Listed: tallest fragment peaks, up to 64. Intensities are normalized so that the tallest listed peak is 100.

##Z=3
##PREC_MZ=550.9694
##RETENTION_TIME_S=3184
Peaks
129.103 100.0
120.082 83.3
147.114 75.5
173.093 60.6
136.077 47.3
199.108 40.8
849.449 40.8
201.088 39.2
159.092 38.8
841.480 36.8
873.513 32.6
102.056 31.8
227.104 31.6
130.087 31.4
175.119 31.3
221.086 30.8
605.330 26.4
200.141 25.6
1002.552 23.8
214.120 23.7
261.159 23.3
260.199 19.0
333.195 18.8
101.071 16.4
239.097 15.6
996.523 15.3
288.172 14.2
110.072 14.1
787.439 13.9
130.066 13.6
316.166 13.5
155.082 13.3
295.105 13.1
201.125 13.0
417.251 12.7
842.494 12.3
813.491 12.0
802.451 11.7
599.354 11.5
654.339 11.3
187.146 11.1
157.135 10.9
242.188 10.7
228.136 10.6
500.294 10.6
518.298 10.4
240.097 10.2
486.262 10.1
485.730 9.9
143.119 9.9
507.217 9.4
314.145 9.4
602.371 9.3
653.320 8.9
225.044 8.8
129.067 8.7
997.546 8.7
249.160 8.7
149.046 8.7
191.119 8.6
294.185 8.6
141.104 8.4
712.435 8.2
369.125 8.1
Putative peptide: AEVNIKFPFSTGVNK [confident]
Molecular formula: C76H119N19O22
Theoretical neutral mass: 1649.8777 Da
Precursor mass error: +5.2 ppm
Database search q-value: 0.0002
Protein match: Large ribosomal subunit protein mL38 (MRPL35, Q06678)
Residues: 176-190
Residues the ladder does not order: A1-E2, V3-K6, P8-F9, G12-V13
Fragment assignments: 129.103 y1-H2O; 120.082 imm. F; 147.114 y1; 173.093 a2; 849.449 y8; 201.088 b2; 102.056 imm. E; 130.087 y1-NH3; 605.330 y6; 261.159 y2; 996.523 y9; 417.251 y4; 802.451 b7; 518.298 y5

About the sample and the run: Species of origin: Saccharomyces cerevisiae. Experimental condition: material: mitochondria; genotype: fmp40 deletion; method: Orbitrap Exploris 480, DDA positive mode. Protein digestion was performed with trypsin. Method used for fragmentation: HCD.